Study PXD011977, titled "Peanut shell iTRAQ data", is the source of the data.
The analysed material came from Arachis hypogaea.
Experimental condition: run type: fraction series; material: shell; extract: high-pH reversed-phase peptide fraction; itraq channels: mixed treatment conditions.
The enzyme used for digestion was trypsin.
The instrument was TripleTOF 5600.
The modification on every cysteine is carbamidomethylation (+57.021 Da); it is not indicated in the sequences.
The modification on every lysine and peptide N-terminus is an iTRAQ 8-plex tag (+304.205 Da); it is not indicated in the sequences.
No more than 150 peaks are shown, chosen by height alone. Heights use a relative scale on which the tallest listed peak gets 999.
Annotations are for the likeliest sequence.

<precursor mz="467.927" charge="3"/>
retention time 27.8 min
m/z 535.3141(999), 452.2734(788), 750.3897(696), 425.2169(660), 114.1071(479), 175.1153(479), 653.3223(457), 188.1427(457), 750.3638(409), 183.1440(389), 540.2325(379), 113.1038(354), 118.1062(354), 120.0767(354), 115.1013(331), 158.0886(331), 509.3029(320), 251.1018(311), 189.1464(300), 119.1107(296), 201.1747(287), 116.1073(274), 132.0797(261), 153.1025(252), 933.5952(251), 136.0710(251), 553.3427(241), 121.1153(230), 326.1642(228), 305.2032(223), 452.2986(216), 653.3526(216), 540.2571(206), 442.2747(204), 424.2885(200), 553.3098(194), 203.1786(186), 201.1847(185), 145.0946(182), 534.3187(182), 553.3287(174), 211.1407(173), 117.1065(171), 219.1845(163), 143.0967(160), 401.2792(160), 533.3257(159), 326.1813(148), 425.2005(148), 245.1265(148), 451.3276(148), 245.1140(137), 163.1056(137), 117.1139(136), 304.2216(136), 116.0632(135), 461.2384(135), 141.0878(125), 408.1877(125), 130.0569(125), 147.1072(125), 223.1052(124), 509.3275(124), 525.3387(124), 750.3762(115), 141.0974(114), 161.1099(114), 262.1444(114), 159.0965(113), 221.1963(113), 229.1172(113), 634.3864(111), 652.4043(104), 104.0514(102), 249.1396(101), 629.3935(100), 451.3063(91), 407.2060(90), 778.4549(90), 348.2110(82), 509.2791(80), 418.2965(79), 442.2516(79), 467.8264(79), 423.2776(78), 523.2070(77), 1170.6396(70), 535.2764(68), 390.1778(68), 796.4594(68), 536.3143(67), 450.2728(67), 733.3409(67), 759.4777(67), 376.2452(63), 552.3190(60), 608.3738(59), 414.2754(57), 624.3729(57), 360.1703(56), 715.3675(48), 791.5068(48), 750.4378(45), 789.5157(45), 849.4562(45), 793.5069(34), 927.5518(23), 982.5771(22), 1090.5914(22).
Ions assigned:
y(1) +R: 175.1153
y(3) +YS: 425.2169
y(4) +D: 540.2325
y(5) +L: 653.3223
y(6) +P: 750.3762
y(7) +V: 849.4562
b(1) +F: 452.2734
b(2) +T: 553.3287
b(3) +V: 652.4043
y(2)-17: 245.1265
y(3)-18: 407.2060
y(3)-17: 408.1877
y(4)-17: 523.2070
y(6)-17: 733.3409
b(2)-18: 535.3141
b(3)-18: 634.3864
a(1): 424.2885
a(2): 525.3387
tag reporter: 113.1038
tag reporter: 114.1071
tag reporter: 115.1013
tag reporter: 116.1073
tag reporter: 117.1065
tag reporter: 117.1139
tag reporter: 118.1062
tag reporter: 119.1107
tag reporter: 121.1153
b(2)-18 iso1: 536.3143
Peptide call: FTVPLDYSR
How sure: confident
Close rivals: none found
Monoisotopic mass: 1400.7607 Da | Share of listed intensity explained: 38% | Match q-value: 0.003 | Neutral mass: 1400.759 Da | Order taken from the database: Y7-S8